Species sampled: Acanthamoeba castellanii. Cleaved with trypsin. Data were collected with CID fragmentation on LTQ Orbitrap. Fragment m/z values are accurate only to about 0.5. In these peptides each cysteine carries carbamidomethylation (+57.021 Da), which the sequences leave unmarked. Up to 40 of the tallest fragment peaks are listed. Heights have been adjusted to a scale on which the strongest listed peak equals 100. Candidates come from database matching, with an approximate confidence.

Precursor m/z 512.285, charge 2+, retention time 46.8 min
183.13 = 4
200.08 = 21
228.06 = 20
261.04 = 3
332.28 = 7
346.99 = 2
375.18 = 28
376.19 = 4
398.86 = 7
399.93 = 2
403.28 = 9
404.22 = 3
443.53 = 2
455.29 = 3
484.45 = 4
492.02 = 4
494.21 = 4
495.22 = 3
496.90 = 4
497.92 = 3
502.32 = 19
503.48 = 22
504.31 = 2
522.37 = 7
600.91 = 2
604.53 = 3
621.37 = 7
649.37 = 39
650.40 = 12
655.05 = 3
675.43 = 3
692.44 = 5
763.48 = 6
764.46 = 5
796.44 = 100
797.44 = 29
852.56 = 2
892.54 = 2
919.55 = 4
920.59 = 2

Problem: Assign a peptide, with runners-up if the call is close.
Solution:
- NLFFVANAK, 98%

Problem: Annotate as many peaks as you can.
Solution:
  200.08 a2+ or y2-H2O+
  228.06 b2+
  332.28 y3+
  375.18 b3+
  376.19 b3+ 13C
  398.86 y7++
  403.28 y4+
  404.22 y4+ 13C
  455.29 y8++
  502.32 y5+
  503.48 parent-H2O++
  522.37 b4+
  621.37 b5+
  649.37 y6+
  650.40 y6+ 13C
  675.43 b6-NH3+
  692.44 b6+
  796.44 y7+
  797.44 y7+ 13C
  892.54 y8-NH3+